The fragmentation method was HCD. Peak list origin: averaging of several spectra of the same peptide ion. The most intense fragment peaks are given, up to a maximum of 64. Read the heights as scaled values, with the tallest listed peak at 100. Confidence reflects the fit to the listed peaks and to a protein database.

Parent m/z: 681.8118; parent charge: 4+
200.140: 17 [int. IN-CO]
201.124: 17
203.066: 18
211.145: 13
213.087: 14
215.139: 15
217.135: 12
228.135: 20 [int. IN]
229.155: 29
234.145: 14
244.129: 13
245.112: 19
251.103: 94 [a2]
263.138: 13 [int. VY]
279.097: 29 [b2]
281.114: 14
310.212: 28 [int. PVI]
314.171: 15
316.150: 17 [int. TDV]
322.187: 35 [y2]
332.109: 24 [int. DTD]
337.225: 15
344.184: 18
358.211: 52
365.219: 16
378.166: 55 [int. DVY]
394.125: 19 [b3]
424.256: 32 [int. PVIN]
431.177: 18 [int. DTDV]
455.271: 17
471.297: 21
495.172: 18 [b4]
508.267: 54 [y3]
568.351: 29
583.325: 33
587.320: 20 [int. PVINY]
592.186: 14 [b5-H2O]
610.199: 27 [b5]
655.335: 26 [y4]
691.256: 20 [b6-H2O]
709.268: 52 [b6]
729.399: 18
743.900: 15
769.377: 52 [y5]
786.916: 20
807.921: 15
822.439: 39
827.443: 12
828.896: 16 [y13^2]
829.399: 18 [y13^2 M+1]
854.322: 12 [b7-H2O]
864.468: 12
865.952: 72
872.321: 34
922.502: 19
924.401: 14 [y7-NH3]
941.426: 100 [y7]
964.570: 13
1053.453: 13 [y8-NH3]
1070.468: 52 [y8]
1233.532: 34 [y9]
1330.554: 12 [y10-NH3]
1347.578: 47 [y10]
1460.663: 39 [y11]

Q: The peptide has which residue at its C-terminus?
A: Arginine, i.e. R.

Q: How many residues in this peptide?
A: It contains 22 residues.

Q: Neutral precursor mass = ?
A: By the relation M = (m/z − 1.00728) × 4, M is 2723.218 Da.

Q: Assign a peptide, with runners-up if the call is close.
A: DYDTDVYPVPVINYEGDNFWFR
Est. probability: 0.99